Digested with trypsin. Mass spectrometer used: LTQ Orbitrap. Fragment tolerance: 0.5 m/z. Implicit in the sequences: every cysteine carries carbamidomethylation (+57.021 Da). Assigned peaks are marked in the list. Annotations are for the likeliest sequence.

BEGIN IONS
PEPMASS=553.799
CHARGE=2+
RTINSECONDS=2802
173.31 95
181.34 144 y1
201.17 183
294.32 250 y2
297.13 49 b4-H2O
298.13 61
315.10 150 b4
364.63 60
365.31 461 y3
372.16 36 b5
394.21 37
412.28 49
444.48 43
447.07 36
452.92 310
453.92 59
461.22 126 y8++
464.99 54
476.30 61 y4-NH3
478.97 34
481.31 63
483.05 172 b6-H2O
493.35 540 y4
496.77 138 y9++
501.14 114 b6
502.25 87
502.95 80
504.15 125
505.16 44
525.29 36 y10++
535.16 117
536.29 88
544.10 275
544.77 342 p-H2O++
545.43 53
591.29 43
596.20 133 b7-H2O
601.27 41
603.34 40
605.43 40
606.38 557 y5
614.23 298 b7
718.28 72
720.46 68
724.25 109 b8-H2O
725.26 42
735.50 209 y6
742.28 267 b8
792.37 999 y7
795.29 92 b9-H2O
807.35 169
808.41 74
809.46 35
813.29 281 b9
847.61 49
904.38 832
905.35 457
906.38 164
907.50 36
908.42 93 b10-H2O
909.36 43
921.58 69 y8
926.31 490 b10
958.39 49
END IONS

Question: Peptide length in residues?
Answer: Number of residues: 11.

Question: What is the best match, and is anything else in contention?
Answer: GGAEGELQALR[Label:13C(6)] (99%)

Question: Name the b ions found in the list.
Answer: b4, b5, b6, b7, b8, b9 and b10.

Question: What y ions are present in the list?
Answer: y1, y2, y3, y4, y5, y6, y7, y8, y9 and y10.

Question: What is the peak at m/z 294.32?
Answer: The signal at m/z 294.32 corresponds to y2, namely the last 2 residues (LR), charge 1+.